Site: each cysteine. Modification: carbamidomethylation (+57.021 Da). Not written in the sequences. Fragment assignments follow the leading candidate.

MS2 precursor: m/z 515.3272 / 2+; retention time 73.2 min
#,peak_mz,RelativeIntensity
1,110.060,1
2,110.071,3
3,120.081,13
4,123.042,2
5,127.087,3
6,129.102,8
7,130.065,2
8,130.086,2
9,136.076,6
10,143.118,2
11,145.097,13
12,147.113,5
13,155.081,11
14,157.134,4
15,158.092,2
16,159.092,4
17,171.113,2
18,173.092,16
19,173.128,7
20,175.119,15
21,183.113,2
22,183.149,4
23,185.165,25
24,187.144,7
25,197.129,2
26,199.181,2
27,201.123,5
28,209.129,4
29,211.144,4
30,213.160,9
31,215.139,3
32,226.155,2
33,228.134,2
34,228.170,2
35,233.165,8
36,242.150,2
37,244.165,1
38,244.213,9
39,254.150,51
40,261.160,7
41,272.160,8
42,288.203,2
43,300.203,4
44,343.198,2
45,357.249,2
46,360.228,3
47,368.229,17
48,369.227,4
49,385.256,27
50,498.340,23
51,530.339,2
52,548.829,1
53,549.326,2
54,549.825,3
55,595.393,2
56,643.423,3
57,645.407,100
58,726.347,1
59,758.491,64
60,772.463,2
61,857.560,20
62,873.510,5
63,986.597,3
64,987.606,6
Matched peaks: 175.119 is y1+; 288.203 is y2+; 385.256 is y3+; 498.340 is y4+; 758.491 is y6+; 857.560 is y7+; 173.092 is b2+; 272.160 is b3+; 158.092 is y1-NH3+; 368.229 is y3-NH3+; 155.081 is b2-H2O+; 254.150 is b3-H2O+; 145.097 is a2+; 244.165 is a3+; 173.128 is TV-CO internal; 183.113 is TV-H2O internal; 183.149 is IP-CO internal; 201.123 is TV internal; 211.144 is IP internal; 233.165 is IF-CO internal; 261.160 is IF internal; 360.228 is VIF internal; 120.081 is F immonium
Putative IDs:
1) ATVIFIPLR 99%
Mass error: +1.5 ppm
Cleavages seen: 6 of 8
Source protein: 40S ribosomal protein S7 (EHI_067530, C4M9F9)
Organism: Entamoeba histolytica
Precursor neutral mass: 1028.640 Da
Another precursor seems to contribute: IVTLQLTELLNKR [z=3] - 213.160 is b2+; 530.339 is y4+; 643.423 is y5+; 772.463 is y6+; 873.510 is y7+; 986.597 is y8+

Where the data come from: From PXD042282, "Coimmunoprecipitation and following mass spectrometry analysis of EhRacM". The sample under study is from Entamoeba histolytica HM-1:IMSS. Sample details: strain: HM-1:IMSS; material: trophozoites; genotype: HA-EhRacM overexpression; treatment: DSP crosslinking; medium: BIS medium; extract: anti-HA co-immunoprecipitation eluate. Digestion protease: trypsin. The peptides were measured on Orbitrap Fusion Lumos.